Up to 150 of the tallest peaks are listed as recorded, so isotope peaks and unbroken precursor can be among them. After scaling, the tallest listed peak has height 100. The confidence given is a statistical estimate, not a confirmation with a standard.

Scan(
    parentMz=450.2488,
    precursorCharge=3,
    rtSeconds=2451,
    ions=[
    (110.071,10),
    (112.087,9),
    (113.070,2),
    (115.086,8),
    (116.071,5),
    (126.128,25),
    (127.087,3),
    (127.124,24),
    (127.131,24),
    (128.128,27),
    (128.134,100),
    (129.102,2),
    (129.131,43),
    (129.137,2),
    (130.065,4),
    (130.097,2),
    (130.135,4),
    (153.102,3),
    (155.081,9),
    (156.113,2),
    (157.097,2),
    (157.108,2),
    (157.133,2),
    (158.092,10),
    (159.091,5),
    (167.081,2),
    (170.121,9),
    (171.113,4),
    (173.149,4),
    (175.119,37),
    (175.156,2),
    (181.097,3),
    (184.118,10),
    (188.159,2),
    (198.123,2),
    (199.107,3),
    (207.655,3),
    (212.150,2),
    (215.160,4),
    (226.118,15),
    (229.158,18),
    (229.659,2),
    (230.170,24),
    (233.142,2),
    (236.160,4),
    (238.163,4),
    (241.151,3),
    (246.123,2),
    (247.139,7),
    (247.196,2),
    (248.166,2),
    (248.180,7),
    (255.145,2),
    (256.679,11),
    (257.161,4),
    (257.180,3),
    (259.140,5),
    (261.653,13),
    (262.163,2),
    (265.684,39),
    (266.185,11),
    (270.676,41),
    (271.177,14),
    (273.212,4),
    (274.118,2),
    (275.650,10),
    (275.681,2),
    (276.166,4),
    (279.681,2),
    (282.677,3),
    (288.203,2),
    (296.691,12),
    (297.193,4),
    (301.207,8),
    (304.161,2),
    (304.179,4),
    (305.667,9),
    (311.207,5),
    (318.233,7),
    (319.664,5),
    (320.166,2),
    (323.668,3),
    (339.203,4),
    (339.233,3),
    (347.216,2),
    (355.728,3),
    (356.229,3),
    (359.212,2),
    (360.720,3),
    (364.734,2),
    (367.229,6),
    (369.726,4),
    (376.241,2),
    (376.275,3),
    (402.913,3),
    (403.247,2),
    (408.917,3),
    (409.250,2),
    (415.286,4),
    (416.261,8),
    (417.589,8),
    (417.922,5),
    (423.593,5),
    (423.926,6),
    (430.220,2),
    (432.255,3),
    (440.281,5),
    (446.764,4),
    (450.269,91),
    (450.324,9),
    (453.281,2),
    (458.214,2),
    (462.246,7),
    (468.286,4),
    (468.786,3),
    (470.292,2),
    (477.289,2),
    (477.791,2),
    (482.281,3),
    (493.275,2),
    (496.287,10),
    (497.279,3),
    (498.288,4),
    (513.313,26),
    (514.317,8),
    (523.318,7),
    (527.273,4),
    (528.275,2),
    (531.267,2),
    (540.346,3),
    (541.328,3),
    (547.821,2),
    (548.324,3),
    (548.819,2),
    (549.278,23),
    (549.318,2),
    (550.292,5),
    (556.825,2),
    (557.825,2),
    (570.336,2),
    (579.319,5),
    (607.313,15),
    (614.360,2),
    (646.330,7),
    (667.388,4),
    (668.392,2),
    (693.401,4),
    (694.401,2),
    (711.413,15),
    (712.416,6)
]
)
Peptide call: [+229.1629]-HY[+79.9663]LLPQLR 98%
PTMs: a TMT 6/10/11-plex tag on the N-terminus and phosphorylation on Y2 | Share of listed intensity explained: 38% | Bonds covered: 5 of 7 | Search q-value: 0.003 | Source protein: Pecanex-like protein 3 (PCNX3, Q9H6A9) | Protein positions: 1095-1102 | Precursor neutral mass: 1347.725 Da | Cleavage: one end was not made by the enzyme
Peaks accounted for: 175.12 y1, 288.20 y2, 416.26 y3, 513.31 y4, 257.16 y4^2, 367.23 b1, 184.12 b1^2, 531.27 b6^2, 157.11 y1-H2O, 158.09 y1-NH3, 496.29 y4-NH3, 339.23 a1, 417.59 parent-H3PO4^3, 110.07 imm(H), 112.09 imm(R-NH3), 230.17 tag ion, 126.13 tag reporter, 127.12 tag reporter, 127.13 tag reporter, 128.13 tag reporter, 128.13 tag reporter, 129.13 tag reporter, 129.14 tag reporter, 130.14 tag reporter, 417.92 parent-H3PO4^3 isotope, 514.32 y4 isotope

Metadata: organism=Homo sapiens. Sample details: material: biliary tract cancer cells; strain: KKU-100; time: 15 min; extract: Fe(III)-IMAC phosphopeptide enrichment. Proteolysis was carried out with trypsin. Spectra were acquired on Q Exactive.